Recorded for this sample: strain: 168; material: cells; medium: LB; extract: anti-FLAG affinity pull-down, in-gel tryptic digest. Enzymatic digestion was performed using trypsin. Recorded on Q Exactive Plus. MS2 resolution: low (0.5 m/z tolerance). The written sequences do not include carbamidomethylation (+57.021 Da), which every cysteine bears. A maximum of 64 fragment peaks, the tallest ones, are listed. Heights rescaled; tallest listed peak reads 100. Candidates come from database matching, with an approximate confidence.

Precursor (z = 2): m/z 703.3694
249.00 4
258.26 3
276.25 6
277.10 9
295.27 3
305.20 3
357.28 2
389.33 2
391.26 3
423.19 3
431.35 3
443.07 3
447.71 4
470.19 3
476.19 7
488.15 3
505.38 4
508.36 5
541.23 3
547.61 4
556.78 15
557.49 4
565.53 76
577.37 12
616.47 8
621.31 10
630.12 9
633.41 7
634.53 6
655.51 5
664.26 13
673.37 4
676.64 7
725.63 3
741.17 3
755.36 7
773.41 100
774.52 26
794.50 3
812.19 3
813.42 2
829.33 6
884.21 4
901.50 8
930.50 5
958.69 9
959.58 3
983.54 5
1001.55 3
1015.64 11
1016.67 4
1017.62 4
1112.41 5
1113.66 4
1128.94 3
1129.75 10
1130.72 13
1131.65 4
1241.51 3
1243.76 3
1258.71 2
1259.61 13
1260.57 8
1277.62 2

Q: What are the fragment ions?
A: 276.25 y2, 389.33 y3, 476.19 y4, 577.37 y5, 773.41 y7, 901.50 y8, 958.69 y9, 1015.64 y10, 508.36 y10++, 1129.75 y11, 565.53 y11++, 1258.71 y12, 630.12 y12++, 277.10 b2, 391.26 b3, 505.38 b5, 633.41 b6, 829.33 b8, 930.50 b9, 1130.72 b11, 1259.61 b12, 258.26 y2-H2O, 431.35 b4-NH3, 488.15 b5-NH3, 616.47 b6-NH3, 1113.66 b11-NH3, 774.52 y7 isotope, 959.58 y9 isotope, 1016.67 y10 isotope, 1131.65 b11 isotope, 1260.57 b12 isotope

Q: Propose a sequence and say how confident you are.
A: FENGGKPVTSLEK
ID confidence: very high
Alternatives: none found